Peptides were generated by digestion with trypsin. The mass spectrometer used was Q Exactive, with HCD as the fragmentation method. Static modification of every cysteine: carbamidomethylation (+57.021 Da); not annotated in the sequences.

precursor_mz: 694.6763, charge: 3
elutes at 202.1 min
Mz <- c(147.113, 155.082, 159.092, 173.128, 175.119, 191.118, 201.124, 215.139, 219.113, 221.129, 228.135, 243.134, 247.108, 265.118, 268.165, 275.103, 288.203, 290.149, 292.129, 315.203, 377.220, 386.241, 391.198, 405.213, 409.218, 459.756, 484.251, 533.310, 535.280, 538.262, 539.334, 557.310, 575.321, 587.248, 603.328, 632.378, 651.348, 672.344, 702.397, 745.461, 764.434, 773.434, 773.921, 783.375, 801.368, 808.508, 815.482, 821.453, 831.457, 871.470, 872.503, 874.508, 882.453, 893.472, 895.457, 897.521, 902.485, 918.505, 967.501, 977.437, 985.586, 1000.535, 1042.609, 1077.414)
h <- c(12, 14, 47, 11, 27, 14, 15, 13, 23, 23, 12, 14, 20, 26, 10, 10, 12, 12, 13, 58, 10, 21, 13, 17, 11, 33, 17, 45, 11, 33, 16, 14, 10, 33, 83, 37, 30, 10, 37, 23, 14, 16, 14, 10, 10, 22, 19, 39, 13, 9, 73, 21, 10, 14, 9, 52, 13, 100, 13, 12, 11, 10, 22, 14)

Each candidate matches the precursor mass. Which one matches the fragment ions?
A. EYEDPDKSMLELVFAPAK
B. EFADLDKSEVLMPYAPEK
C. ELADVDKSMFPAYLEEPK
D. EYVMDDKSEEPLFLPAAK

(A)
Number of matched b and y ions: 8 for A, 1 for B, 2 for C and 4 for D.

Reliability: firm
What each peak is:
m/z 147.113: y1
m/z 201.124: y2-NH3
m/z 265.118: a2
m/z 275.103: b2-H2O
m/z 315.203: y3
m/z 386.241: y4
m/z 533.310: y5
m/z 632.378: y6
m/z 672.344: internal PDKSML
m/z 745.461: y7
m/z 874.508: y8
m/z 895.457: y16^2
m/z 1077.414: b9-H2O
Likely interfering peptide: FAATPVM(+15.99)QDWPGLIEAYR/3 at m/z 694.35, with y1 175.119, b2 219.113, b3 290.149, b4 391.198, y3 409.218, y4 538.262, y5 651.348, y6 764.434, y7 821.453, y8 918.505, b9 977.437